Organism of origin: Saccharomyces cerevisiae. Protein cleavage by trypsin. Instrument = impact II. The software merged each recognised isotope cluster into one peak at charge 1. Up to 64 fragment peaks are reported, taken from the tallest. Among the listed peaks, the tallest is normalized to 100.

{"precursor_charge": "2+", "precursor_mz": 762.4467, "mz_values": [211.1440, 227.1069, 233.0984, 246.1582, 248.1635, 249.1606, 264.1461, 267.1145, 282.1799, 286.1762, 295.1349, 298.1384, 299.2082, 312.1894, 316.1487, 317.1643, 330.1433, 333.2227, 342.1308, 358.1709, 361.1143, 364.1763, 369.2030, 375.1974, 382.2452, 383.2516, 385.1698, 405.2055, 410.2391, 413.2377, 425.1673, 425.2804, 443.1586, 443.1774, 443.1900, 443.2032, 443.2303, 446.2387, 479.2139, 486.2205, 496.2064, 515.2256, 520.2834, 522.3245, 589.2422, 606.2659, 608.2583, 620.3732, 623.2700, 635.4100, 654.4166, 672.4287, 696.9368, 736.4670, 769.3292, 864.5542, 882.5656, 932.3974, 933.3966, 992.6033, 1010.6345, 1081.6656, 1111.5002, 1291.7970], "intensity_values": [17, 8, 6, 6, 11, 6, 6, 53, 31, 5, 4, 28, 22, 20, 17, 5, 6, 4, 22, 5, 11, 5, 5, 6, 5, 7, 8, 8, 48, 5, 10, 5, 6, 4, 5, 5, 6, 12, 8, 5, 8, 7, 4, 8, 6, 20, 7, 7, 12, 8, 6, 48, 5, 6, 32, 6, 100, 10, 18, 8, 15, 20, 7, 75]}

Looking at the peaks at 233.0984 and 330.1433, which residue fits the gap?
For a gap of 97.0449, the match is proline (P), with residue mass 97.0528.

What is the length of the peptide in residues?
14 residues.

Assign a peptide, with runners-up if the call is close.
MTPLAQPLPTLLTK (secure)

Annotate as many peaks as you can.
m/z 233.0984: b_2
m/z 248.1635: y_2
m/z 282.1799: int. PLA
m/z 330.1433: b_3
m/z 410.2391: int. PLAQ
m/z 443.2303: b_4
m/z 620.3732: int. PLAQPL
m/z 635.4100: int. PLPTLL
m/z 654.4166: y_6-H2O
m/z 672.4287: y_6
m/z 696.9368: y_13++
m/z 864.5542: y_8-H2O
m/z 882.5656: y_8
m/z 992.6033: y_9-H2O
m/z 1010.6345: y_9
m/z 1081.6656: y_10
m/z 1291.7970: y_12

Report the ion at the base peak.
For m/z 882.5656, the assignment is y_8: the last 8 residues (PLPTLLTK), charge 1+.